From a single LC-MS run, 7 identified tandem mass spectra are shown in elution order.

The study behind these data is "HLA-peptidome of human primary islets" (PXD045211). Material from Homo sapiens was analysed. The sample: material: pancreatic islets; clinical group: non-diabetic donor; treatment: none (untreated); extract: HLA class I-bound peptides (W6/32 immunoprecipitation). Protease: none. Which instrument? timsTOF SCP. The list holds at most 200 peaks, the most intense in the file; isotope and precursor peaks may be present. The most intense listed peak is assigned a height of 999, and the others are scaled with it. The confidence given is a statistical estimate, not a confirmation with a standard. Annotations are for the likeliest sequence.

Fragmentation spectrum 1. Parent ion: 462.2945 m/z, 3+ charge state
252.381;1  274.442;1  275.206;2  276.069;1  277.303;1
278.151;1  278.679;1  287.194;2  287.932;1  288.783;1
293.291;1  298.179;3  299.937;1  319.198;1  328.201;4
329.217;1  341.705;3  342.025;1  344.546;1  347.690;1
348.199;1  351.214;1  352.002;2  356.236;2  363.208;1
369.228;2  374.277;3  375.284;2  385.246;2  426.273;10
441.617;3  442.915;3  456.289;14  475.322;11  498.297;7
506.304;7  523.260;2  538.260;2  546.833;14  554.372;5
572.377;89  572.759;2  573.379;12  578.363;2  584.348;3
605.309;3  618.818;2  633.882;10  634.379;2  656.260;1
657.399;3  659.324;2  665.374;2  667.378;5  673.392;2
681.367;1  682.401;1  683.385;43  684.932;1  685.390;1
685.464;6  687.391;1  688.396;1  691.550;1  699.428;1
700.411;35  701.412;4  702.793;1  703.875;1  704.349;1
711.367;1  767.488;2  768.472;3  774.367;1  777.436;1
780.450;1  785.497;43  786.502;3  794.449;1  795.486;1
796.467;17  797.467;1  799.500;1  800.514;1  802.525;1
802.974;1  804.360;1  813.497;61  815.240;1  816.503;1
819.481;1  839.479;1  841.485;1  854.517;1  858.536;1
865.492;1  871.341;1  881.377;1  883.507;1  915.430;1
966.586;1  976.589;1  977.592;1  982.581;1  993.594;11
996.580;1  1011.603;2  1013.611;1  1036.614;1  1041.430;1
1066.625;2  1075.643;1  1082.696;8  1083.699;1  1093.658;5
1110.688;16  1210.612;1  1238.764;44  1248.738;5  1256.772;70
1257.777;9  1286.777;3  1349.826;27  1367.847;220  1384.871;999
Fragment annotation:
| m/z | ion |
|---|---|
| 275.206 | y2 |
| 298.179 | int(PTV) |
| 329.217 | int(TVK) |
| 341.705 | b6-H2O^2 |
| 369.228 | b3-NH3 |
| 374.277 | y3 |
| 375.284 | y3+i |
| 426.273 | int(PTVK) |
| 456.289 | precursor-H2O^3 |
| 475.322 | y4 |
| 506.304 | b9^2 |
| 546.833 | b10-H2O^2 |
| 554.372 | y5-H2O |
| 572.377 | y5 |
| 573.379 | y5+i |
| 578.363 | y10^2 |
| 682.401 | b6-H2O |
| 683.385 | b6-NH3 |
| 685.464 | y6 |
| 700.411 | b6 |
| 701.412 | b6+i |
| 785.497 | a7 |
| 786.502 | a7+i |
| 795.486 | b7-H2O |
| 796.467 | b7-NH3 |
| 797.467 | b7-NH3+i |
| 799.500 | y7 |
| 813.497 | b7 |
| 993.594 | b9-H2O |
| 1011.603 | b9 |
| 1238.764 | b11 |
| 1256.772 | y11 |
| 1257.777 | y11+i |
| 1384.871 | precursor |
Likeliest peptide: KTRISNLPTVKK
Certainty: confident

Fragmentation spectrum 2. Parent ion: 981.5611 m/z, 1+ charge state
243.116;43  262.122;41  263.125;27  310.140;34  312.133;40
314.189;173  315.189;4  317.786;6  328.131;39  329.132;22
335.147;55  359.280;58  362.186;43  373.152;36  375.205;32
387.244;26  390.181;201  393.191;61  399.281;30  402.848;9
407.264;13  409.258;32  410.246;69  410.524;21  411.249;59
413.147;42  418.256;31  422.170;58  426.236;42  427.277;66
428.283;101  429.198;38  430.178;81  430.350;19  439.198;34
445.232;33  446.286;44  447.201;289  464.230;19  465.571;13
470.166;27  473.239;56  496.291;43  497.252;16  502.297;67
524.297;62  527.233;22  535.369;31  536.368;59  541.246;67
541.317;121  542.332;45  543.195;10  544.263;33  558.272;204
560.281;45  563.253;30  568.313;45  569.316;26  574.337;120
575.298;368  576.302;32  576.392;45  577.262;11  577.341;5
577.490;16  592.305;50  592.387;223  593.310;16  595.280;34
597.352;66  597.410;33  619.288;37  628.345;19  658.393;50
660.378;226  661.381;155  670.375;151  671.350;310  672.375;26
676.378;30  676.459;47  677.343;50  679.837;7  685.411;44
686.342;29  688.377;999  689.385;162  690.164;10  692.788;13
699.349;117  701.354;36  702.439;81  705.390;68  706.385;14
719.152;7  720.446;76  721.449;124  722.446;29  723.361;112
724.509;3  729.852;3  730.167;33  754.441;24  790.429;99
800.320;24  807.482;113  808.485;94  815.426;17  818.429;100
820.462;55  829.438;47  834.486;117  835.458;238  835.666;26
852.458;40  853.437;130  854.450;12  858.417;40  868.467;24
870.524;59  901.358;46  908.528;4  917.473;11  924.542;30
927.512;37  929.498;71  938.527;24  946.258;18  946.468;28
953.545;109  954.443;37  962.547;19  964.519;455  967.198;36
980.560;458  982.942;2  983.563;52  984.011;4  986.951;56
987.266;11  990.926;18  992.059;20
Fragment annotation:
| m/z | ion |
|---|---|
| 262.122 | b2 |
| 314.189 | int(QGK) |
| 315.189 | int(QGK)+i |
| 362.186 | a3 |
| 390.181 | b3 |
| 407.264 | y3 |
| 427.277 | int(QGKI) |
| 429.198 | b4-H2O |
| 430.178 | b4-NH3 |
| 446.286 | int(GKIF) |
| 447.201 | b4 |
| 535.369 | y4 |
| 558.272 | b5-NH3 |
| 575.298 | b5 |
| 576.302 | b5+i |
| 592.387 | y5 |
| 670.375 | b6-H2O |
| 671.350 | b6-NH3 |
| 688.377 | b6 |
| 689.385 | b6+i |
| 720.446 | y6 |
| 818.429 | b7-NH3 |
| 834.486 | y7 |
| 835.458 | b7 |
| 964.519 | precursor-NH3 |
Likeliest peptide: FNQGKIFK
Certainty: confident

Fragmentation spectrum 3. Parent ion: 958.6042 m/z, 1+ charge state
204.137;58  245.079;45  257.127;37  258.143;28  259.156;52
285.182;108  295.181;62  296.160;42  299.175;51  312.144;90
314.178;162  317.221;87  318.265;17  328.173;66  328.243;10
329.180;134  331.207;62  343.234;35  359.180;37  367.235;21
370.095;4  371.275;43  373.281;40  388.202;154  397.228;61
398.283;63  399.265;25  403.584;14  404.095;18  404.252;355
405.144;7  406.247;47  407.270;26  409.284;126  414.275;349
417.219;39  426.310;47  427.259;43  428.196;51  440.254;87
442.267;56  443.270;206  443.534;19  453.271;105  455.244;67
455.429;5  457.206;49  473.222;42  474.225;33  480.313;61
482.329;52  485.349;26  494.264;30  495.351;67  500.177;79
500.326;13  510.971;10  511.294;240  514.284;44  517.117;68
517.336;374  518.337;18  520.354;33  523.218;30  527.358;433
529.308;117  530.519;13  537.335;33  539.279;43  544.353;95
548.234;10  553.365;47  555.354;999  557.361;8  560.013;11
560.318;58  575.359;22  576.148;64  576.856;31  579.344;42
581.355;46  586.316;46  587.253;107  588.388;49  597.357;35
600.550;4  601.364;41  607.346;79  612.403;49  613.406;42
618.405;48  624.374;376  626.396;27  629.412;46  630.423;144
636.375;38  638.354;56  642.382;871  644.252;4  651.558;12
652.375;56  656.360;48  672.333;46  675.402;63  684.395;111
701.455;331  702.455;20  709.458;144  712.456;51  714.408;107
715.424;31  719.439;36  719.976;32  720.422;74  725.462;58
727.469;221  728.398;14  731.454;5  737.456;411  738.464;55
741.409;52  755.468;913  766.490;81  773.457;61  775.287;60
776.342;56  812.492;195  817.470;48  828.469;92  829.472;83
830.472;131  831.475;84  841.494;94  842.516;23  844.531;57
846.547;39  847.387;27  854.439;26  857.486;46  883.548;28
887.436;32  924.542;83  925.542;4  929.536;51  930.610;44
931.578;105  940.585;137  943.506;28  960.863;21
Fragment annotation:
| m/z | ion |
|---|---|
| 204.137 | y2 |
| 258.143 | b2 |
| 317.221 | y3 |
| 329.180 | b3 |
| 404.252 | y4 |
| 414.275 | a4 |
| 427.259 | int(EALL) |
| 442.267 | b4 |
| 517.336 | y5 |
| 518.337 | y5+i |
| 527.358 | a5 |
| 537.335 | b5-H2O |
| 555.354 | b5 |
| 612.403 | y6-H2O |
| 624.374 | b6-H2O |
| 630.423 | y6 |
| 642.382 | b6 |
| 701.455 | y7 |
| 702.455 | y7+i |
| 727.469 | a7 |
| 737.456 | b7-H2O |
| 738.464 | b7-H2O+i |
| 755.468 | b7 |
| 812.492 | b8 |
| 940.585 | precursor-H2O |
Likeliest peptide: KEALLSIGK
Certainty: confident

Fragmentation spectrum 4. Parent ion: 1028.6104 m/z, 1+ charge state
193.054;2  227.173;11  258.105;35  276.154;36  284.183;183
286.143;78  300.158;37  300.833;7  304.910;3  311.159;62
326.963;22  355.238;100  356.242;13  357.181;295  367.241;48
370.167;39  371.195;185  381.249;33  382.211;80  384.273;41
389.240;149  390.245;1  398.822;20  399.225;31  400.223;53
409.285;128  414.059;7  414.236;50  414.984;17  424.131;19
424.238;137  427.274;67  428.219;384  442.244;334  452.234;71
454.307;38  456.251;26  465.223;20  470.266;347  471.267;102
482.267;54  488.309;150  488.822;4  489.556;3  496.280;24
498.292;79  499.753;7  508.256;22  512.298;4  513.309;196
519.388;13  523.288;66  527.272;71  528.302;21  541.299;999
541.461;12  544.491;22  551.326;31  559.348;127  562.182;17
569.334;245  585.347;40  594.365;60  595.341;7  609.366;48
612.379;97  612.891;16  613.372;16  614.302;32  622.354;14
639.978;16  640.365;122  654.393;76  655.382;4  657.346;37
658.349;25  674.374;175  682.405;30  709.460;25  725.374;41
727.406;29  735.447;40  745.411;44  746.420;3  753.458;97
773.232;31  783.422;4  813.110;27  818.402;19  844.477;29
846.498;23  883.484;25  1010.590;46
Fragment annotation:
| m/z | ion |
|---|---|
| 258.105 | int(ADA) |
| 276.154 | y2 |
| 286.143 | int(VAD) |
| 355.238 | b4 |
| 356.242 | b4+i |
| 357.181 | int(AVAD) |
| 389.240 | y3 |
| 390.245 | y3+i |
| 399.225 | int(DAVI) |
| 470.266 | b5 |
| 471.267 | b5+i |
| 488.309 | y4 |
| 513.309 | a6 |
| 523.288 | b6-H2O |
| 541.299 | b6 |
| 559.348 | y5 |
| 612.379 | a7 |
| 613.372 | a7+i |
| 622.354 | b7-H2O |
| 640.365 | b7 |
| 657.346 | y6-NH3 |
| 658.349 | y6-NH3+i |
| 674.374 | y6 |
| 727.406 | y7-H2O |
| 735.447 | b8-H2O |
| 745.411 | y7 |
| 746.420 | y7+i |
| 753.458 | b8 |
| 844.477 | y8 |
| 1010.590 | precursor-H2O |
Likeliest peptide: LAVADAVIEK
Certainty: confident

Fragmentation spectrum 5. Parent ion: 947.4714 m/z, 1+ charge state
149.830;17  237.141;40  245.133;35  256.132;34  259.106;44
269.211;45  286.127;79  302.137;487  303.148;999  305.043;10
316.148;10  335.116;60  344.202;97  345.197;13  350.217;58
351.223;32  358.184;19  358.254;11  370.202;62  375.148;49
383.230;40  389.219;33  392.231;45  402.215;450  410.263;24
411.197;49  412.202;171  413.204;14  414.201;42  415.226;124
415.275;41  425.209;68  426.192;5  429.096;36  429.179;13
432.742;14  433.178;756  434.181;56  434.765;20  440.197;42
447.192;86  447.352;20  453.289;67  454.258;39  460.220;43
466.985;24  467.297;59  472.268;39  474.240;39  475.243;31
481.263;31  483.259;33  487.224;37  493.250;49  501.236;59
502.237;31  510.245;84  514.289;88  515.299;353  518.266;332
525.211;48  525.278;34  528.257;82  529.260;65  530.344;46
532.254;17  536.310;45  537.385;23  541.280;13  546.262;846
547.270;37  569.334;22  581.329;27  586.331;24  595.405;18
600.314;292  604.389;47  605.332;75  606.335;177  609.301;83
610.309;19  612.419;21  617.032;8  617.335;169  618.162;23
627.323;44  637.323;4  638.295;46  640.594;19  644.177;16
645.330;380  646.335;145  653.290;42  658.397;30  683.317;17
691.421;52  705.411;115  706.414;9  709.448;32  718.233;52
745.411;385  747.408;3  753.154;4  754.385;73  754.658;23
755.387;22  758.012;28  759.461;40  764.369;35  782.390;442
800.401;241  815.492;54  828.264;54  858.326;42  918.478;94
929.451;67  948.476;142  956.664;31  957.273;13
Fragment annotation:
| m/z | ion |
|---|---|
| 245.133 | int(ML) |
| 302.137 | b3 |
| 303.148 | y2 |
| 344.202 | int(VML) |
| 350.217 | int(LVH) |
| 402.215 | y3 |
| 433.178 | b4 |
| 434.181 | b4+i |
| 481.263 | int(MLVH) |
| 515.299 | y4 |
| 518.266 | a5 |
| 528.257 | b5-H2O |
| 546.262 | b5 |
| 547.270 | b5+i |
| 617.335 | a6 |
| 627.323 | b6-H2O |
| 645.330 | b6 |
| 646.335 | b6+i |
| 745.411 | y6 |
| 754.385 | a7 |
| 755.387 | a7+i |
| 782.390 | b7 |
| 929.451 | precursor-H2O |
Likeliest peptide: SDVMLVHF
Certainty: confident

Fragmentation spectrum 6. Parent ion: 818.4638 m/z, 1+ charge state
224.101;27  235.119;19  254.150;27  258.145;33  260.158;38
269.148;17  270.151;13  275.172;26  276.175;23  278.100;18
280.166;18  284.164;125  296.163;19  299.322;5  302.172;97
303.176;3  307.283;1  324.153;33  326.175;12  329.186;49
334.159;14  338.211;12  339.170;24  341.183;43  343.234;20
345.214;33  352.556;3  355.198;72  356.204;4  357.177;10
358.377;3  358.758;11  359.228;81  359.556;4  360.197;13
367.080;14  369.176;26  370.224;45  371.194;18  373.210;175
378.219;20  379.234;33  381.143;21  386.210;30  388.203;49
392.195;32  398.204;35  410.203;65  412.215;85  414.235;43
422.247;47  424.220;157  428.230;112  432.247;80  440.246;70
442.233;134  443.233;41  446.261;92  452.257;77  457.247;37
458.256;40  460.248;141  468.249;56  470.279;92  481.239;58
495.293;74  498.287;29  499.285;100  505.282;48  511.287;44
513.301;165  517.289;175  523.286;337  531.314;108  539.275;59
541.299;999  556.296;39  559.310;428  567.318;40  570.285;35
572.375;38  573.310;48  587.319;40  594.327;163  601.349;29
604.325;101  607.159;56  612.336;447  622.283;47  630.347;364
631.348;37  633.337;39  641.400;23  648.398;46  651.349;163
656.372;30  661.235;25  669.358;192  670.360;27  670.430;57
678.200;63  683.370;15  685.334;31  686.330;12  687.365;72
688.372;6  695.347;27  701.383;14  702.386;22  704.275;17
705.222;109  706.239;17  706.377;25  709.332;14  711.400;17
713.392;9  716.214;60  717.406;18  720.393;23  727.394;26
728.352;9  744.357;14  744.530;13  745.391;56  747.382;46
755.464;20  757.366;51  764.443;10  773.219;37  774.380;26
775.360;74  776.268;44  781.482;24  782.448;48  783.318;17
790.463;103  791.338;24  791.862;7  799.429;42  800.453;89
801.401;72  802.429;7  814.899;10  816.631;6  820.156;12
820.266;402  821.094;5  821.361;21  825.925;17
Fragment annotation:
| m/z | ion |
|---|---|
| 258.145 | int(ASV) |
| 260.158 | y3 |
| 302.172 | b3 |
| 303.176 | b3+i |
| 329.186 | int(ASVA) |
| 345.214 | a4 |
| 355.198 | b4-H2O |
| 356.204 | b4-H2O+i |
| 359.228 | y4 |
| 373.210 | b4 |
| 432.247 | a5 |
| 442.233 | b5-H2O |
| 443.233 | b5-H2O+i |
| 446.261 | y5 |
| 460.248 | b5 |
| 499.285 | y6-H2O |
| 517.289 | y6 |
| 531.314 | a6 |
| 541.299 | b6-H2O |
| 559.310 | b6 |
| 612.336 | b7-H2O |
| 630.347 | b7 |
| 631.348 | b7+i |
| 669.358 | b8-H2O |
| 670.360 | b8-H2O+i |
| 687.365 | b8 |
| 688.372 | b8+i |
| 717.406 | y8 |
| 800.453 | precursor-H2O |
Likeliest peptide: TSIASVAGL
Certainty: confident

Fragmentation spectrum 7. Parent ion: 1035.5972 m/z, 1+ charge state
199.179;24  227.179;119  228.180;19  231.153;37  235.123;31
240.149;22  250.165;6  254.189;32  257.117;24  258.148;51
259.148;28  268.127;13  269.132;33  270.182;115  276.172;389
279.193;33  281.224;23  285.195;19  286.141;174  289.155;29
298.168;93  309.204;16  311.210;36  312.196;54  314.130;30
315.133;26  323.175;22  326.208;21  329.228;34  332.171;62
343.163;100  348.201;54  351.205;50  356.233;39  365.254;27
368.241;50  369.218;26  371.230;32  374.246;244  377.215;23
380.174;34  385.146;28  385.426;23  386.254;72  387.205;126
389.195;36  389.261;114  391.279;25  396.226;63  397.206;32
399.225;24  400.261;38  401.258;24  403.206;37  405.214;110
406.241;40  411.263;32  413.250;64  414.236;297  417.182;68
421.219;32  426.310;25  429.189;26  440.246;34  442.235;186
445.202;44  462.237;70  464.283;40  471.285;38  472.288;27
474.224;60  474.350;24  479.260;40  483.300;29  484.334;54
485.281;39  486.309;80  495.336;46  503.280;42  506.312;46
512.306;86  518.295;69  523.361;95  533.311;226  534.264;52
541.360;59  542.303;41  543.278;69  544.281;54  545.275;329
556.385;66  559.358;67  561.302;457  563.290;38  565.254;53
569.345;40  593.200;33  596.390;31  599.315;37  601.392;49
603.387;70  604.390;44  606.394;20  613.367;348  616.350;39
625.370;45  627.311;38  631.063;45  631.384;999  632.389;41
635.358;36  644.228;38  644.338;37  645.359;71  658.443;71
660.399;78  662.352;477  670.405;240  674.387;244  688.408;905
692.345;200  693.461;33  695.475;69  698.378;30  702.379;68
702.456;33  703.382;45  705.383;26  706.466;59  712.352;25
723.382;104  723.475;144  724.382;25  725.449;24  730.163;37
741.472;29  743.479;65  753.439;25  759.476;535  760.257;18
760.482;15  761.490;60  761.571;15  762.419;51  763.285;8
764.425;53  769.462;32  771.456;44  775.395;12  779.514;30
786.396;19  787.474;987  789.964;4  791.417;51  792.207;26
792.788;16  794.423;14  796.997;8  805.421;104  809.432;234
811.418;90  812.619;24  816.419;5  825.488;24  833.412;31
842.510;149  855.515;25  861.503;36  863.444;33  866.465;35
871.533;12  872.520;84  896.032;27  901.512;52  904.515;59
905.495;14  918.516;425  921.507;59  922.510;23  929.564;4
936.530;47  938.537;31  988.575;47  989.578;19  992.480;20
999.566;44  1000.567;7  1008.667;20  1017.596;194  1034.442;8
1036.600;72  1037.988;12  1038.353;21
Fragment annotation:
| m/z | ion |
|---|---|
| 199.179 | a2 |
| 227.179 | b2 |
| 228.180 | b2+i |
| 258.148 | int(KE) |
| 268.127 | int(EGV-H2O) |
| 276.172 | int(FK) |
| 286.141 | int(EGV) |
| 348.201 | y3 |
| 374.246 | b3 |
| 387.205 | y4-H2O |
| 389.261 | int(LFK) |
| 405.214 | y4 |
| 414.236 | int(KEGV) |
| 417.182 | int(EGVM) |
| 462.237 | int(FKEG) |
| 484.334 | b4-H2O |
| 518.295 | int(LFKE) |
| 534.264 | y5 |
| 603.387 | a5 |
| 604.390 | a5+i |
| 613.367 | b5-H2O |
| 631.384 | b5 |
| 632.389 | b5+i |
| 644.338 | y6-H2O |
| 662.352 | y6 |
| 670.405 | b6-H2O |
| 688.408 | b6 |
| 759.476 | a7 |
| 760.482 | a7+i |
| 769.462 | b7-H2O |
| 787.474 | b7 |
| 791.417 | y7-H2O |
| 809.432 | y7 |
| 904.515 | y8-H2O |
| 905.495 | y8-NH3 |
| 918.516 | b8 |
| 1017.596 | precursor-H2O |
Likeliest peptide: LLFKEGVMV
Certainty: confident